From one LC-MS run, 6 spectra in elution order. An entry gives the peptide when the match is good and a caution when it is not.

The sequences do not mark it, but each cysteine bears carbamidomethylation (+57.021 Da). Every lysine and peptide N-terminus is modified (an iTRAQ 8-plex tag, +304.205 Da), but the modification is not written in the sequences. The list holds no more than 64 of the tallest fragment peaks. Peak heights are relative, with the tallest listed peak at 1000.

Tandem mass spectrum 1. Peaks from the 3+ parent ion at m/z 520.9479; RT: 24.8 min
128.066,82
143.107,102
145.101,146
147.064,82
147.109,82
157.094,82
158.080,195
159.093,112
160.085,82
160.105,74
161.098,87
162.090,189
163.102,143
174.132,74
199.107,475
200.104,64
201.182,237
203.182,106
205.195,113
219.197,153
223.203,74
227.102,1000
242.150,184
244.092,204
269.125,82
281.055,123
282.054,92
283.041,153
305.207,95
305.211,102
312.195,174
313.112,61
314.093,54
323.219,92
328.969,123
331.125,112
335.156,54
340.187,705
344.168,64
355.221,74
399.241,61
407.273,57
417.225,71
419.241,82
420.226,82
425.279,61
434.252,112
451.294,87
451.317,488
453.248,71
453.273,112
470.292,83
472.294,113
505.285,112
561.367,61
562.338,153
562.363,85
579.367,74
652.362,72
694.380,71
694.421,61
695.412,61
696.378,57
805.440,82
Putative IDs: no peptide assigned

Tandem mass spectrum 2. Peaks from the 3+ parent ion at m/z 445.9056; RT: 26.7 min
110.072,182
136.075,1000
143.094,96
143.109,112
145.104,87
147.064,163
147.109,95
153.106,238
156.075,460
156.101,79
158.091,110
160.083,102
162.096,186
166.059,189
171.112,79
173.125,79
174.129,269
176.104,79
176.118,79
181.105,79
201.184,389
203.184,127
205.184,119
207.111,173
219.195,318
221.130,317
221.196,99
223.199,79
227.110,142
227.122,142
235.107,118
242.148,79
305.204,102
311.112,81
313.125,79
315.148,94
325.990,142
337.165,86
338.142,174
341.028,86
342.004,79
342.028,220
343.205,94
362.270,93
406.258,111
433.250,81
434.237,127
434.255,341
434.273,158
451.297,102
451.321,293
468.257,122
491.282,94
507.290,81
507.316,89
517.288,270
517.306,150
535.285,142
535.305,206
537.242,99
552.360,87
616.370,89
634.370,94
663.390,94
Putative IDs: no confident match

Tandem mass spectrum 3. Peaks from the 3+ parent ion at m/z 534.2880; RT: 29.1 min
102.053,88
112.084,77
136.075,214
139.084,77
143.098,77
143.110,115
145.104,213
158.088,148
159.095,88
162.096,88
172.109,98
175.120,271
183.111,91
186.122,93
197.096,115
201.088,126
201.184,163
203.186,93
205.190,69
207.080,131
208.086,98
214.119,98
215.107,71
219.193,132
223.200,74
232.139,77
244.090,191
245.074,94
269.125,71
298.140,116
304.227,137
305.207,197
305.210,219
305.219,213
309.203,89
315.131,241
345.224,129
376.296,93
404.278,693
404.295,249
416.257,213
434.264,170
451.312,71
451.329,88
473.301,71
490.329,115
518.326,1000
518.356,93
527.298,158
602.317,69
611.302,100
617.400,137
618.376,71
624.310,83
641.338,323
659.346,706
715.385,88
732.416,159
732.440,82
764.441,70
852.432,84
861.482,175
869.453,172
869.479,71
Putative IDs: no peptide assigned

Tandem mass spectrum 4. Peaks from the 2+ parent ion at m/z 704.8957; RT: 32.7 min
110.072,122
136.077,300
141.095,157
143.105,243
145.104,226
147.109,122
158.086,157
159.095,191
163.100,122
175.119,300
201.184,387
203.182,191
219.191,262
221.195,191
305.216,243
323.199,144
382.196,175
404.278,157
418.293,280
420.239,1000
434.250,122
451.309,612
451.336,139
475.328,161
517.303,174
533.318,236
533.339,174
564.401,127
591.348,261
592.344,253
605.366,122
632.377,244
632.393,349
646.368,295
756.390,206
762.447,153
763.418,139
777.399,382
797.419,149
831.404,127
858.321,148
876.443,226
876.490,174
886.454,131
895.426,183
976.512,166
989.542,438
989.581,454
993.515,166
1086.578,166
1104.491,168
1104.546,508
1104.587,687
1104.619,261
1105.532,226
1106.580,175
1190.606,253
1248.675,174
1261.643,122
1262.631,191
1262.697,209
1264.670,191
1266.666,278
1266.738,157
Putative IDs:
1. DIVMETIQR (strong)
Peak labels:
- y1, 175.119
- y4, 517.303
- y6, 777.399
- y8, 989.542
- b1, 420.239
- b2, 533.318
- b3, 632.393
- b4, 763.418
- b6, 993.515

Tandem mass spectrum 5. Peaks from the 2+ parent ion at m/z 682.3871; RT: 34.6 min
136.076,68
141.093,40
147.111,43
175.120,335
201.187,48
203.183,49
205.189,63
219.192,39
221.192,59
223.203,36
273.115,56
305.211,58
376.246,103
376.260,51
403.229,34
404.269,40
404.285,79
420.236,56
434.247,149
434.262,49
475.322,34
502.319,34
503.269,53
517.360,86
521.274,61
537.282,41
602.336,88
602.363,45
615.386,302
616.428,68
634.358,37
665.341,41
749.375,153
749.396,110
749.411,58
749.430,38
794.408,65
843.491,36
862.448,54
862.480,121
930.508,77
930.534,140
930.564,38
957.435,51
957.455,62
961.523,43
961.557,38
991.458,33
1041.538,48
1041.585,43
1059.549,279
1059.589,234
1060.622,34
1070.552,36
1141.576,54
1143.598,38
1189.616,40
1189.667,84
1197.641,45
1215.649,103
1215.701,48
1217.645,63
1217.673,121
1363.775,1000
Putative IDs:
1. ESIDLVLDR (moderate)
Peak labels:
- y1, 175.120
- y3, 403.229
- y5, 615.386
- y7, 843.491
- y8, 930.534
- b1, 434.262
- b4, 749.396
- b5, 862.480
- b6, 961.557
- b8, 1189.667
- y2-NH3, 273.115
- b2-H2O, 503.269
- precursor, 1363.775
- cleaved tag, 305.211

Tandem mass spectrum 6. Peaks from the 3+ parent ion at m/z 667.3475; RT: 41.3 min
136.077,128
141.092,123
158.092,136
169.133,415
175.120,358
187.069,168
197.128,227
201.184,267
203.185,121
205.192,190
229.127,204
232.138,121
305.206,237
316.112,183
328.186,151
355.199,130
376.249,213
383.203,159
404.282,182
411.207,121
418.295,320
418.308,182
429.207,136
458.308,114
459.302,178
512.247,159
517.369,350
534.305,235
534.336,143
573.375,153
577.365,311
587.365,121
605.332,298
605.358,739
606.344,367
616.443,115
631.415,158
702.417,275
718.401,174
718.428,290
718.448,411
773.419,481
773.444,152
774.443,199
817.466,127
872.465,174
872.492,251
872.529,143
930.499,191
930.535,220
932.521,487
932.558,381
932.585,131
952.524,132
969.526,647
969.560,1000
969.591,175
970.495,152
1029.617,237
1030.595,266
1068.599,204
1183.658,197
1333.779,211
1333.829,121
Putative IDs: no confident match

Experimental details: Organism: Felis catus. Sample details: time: 7 days post-infection. Protease: trypsin. Instrument used: TripleTOF 5600.